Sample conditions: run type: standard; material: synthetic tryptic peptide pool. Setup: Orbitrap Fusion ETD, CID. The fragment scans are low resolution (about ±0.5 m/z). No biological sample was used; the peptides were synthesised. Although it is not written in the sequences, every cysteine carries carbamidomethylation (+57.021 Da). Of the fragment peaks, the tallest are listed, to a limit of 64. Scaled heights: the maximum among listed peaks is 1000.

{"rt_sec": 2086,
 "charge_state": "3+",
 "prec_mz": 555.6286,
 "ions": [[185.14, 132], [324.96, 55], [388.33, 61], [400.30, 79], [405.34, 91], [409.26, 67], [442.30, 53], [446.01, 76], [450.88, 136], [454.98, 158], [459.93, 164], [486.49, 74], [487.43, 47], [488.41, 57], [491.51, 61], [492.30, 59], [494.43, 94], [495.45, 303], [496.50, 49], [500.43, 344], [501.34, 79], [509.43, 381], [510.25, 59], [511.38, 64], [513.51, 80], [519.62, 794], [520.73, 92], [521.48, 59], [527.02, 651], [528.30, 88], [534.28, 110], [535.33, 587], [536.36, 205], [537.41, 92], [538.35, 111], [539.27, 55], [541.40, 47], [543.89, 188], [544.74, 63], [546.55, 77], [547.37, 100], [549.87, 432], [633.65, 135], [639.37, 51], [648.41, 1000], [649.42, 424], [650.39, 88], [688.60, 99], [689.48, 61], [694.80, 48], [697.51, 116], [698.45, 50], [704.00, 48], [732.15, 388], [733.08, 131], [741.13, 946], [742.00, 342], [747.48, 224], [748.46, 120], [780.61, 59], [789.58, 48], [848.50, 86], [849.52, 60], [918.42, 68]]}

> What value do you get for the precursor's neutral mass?
1663.864 Da. Working: subtract the proton mass 1.00728 from the m/z, then multiply by 3.

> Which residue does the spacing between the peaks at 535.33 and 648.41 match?
The match is leucine or isoleucine (L/I): gap 113.08, residue mass 113.08.

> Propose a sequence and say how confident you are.
SPSQKECTVLFQIK (secure)

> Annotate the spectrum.
b2 = 185.14 | y3 = 388.33 | b7(2+) = 409.26 | b8-18(2+) = 450.88 | b8(2+) = 459.93 | y12(3+) = 494.43 | b9(2+) = 509.43 | y13(3+) = 527.02 | b5 = 528.30 | y4 = 535.33 | y4 iso1 = 536.36 | p-18(3+) = 549.87 | y10(2+) = 633.65 | y5 = 648.41 | y5 iso1 = 649.42 | y11-18(2+) = 688.60 | y11(2+) = 697.51 | y12(2+) = 741.13 | y6 = 747.48 | y6 iso1 = 748.46 | y13(2+) = 789.58 | y7 = 848.50 | y7 iso1 = 849.52 | b8 = 918.42